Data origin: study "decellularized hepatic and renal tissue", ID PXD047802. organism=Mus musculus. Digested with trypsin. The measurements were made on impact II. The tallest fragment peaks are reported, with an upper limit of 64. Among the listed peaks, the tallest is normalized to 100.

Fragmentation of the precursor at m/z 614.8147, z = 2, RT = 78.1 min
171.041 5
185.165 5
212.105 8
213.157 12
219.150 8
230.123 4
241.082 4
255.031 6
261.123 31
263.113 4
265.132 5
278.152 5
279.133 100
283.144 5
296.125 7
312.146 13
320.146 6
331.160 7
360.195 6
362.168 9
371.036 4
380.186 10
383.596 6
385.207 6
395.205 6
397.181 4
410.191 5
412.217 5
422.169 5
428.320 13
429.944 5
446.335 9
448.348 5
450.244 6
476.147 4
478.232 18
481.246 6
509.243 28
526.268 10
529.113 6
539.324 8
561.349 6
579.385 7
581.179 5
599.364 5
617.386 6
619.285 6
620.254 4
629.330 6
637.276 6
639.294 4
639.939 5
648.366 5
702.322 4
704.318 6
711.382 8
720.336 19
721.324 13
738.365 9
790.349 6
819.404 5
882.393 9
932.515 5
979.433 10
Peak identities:
279.133  y2
380.186  y3
213.157  b2
261.123  y2-H2O
362.168  y3-H2O
185.165  a2
331.160  int. TQT
478.232  int. FTQT
509.243  int. PYFT
Leading candidate: VIPYFTQTPY [possible]
Observed mass: 1227.615 Da